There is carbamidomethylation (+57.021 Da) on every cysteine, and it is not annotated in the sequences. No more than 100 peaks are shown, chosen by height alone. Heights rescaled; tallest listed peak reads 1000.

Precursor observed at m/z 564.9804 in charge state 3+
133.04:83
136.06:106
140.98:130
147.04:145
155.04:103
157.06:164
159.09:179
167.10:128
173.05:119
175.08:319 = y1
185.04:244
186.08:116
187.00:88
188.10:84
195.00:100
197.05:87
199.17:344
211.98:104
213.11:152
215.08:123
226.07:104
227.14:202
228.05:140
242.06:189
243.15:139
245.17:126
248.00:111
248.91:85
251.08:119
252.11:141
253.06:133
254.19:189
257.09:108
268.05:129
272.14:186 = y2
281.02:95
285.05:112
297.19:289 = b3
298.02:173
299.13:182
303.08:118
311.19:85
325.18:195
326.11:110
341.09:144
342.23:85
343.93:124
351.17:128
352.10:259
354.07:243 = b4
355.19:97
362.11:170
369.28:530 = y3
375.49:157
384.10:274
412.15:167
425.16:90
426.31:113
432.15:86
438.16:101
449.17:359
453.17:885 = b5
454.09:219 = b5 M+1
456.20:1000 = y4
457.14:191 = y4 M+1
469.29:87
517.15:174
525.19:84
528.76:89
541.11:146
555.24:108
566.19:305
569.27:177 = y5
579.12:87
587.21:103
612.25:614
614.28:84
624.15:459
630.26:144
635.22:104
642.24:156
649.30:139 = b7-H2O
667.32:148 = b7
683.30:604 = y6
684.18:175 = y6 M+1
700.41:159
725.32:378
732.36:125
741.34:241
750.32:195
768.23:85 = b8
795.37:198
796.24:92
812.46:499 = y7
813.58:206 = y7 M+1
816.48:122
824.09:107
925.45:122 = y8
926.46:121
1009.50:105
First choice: PAQGVITTLENISPPR
Est. probability: 99%
PTMs: none
Elemental formula: C74H125N21O24
Calculated mass: 1691.9206 Da
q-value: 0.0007
Observed mass: 1691.919 Da
Order taken from the database: P1-Q3, I6-T7

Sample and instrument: The digestion used trypsin. Precursor fragmentation: HCD. The fragment scans are low resolution (about ±0.5 m/z).